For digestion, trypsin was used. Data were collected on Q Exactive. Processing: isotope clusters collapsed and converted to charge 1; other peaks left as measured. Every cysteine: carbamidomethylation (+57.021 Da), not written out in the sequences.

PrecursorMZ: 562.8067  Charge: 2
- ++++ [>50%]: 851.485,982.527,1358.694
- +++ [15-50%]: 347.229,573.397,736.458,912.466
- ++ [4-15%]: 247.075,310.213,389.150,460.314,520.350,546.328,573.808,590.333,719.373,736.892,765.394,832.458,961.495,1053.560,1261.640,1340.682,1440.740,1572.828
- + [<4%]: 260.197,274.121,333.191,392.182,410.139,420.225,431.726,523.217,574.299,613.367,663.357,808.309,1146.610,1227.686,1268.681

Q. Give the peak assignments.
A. {"260.197": "y2 +IK", "347.229": "y3 +S", "460.314": "y4 +L", "573.397": "y5 +I", "736.458": "y6 +Y", "851.485": "y7 +D", "982.527": "y8 +M", "1053.560": "y9 +A", "274.121": "b3 +AAM", "389.150": "b4 +D", "247.075": "internal-MD", "392.182": "internal-DYI", "410.139": "internal-MDY"}

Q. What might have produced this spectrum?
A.
#1 AAMDYILSIK (prob. 99%)

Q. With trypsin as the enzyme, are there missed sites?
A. No, none.

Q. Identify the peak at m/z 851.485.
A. It is y7 at m/z 851.485: the last 7 residues (DYILSIK), charge 1+.

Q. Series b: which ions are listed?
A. b3 and b4.